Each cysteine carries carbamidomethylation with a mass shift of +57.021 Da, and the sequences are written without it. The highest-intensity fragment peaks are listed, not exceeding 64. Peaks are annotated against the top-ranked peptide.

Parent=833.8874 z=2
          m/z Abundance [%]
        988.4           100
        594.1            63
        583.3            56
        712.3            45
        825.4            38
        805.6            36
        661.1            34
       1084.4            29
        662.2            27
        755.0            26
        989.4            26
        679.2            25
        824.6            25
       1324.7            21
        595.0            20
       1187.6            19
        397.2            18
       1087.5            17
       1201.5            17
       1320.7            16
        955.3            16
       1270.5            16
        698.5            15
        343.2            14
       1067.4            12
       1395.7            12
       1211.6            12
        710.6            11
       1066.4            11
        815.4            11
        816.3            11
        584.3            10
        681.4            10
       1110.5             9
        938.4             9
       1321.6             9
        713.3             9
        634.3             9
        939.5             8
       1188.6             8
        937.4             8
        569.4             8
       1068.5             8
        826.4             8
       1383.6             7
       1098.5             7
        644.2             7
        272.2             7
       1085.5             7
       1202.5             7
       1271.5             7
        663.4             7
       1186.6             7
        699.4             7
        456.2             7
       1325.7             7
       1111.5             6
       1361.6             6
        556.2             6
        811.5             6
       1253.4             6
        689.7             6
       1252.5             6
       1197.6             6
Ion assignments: 397.2 y(3) | 583.3 y(4) | 584.3 y(4)+i | 679.2 b(6) | 681.4 y(10)(2+) | 712.3 y(5) | 713.3 y(5)+i | 755.0 y(11)(2+) | 825.4 y(6) | 826.4 y(6)+i | 937.4 b(8)-18 | 938.4 b(8)-17 | 955.3 b(8) | 988.4 y(7) | 989.4 y(7)+i | 1066.4 b(9)-18 | 1067.4 b(9)-17 | 1068.5 b(9)-17+i | 1084.4 b(9) | 1085.5 b(9)+i | 1087.5 y(8) | 1201.5 y(9) | 1202.5 y(9)+i | 1252.5 b(10)-18 | 1253.4 b(10)-17 | 1270.5 b(10) | 1271.5 b(10)+i | 1361.6 y(10) | 1383.6 b(11)
ID: ASFCNVYLEWIQH 99%
PTMs: only the fixed ones
Theoretical neutral mass: 1665.7610 Da
Error: -0.4 ppm
Bonds covered: 10 of 12
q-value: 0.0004
Residues the ladder does not order: A1-S2, Q12-H13

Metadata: Conditions of this sample: run type: standard; material: synthetic tryptic peptide pool. The instrument was Orbitrap Fusion ETD, and the fragmentation method was CID. Fragments were measured at unit resolution, so match them within 0.5 m/z. The sample consists of synthetic peptides.